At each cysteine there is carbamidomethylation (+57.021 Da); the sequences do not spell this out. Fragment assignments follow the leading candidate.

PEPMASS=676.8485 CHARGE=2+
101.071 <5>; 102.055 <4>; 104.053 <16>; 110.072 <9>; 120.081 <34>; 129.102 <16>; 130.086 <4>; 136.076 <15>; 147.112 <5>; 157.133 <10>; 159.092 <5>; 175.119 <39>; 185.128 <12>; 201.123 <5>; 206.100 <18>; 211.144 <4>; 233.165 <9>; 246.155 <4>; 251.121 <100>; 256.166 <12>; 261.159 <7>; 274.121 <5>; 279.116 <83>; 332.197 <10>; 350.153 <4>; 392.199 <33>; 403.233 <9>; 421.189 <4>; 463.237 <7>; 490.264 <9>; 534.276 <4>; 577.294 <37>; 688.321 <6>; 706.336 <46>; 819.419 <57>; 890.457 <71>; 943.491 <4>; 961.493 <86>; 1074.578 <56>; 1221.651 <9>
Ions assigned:
- 102.055: immonium E
- 104.053: immonium M
- 120.081: immonium F
- 157.133: int. LA-CO
- 175.119: y1
- 185.128: int. LA
- 201.123: int. SL
- 233.165: int. FL-CO
- 251.121: a2
- 256.166: int. LAA
- 261.159: int. FL
- 279.116: b2
- 332.197: int. FLA
- 392.199: b3
- 403.233: y3
- 463.237: b4
- 490.264: y4
- 534.276: b5
- 577.294: y5
- 688.321: y6-H2O
- 706.336: y6
- 819.419: y7
- 890.457: y8
- 943.491: y9-H2O
- 961.493: y9
- 1074.578: y10
- 1221.651: y11
Putative IDs: {"MFLAALESSLDR": "99%"}
Elemental formula: C59H97N15O19S
Mass error: +1.4 ppm
Explained intensity: 89%
Backbone bonds with an ion: 10 of 11
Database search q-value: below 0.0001
Source protein: Tripartite motif-containing protein 72 (Trim72, Q1XH17)
Location: 181-192
Order taken from the database: L10-D11

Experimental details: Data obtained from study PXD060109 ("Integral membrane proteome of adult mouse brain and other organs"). The biological material was derived from Mus musculus. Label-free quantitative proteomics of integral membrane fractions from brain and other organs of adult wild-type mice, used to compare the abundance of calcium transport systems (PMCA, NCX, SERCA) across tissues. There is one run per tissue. Recorded for this sample: genotype: wild type; material: skeletal muscle; extract: integral membrane fraction (carbonate-extracted); time: adult. Enzymatic digestion was performed using trypsin.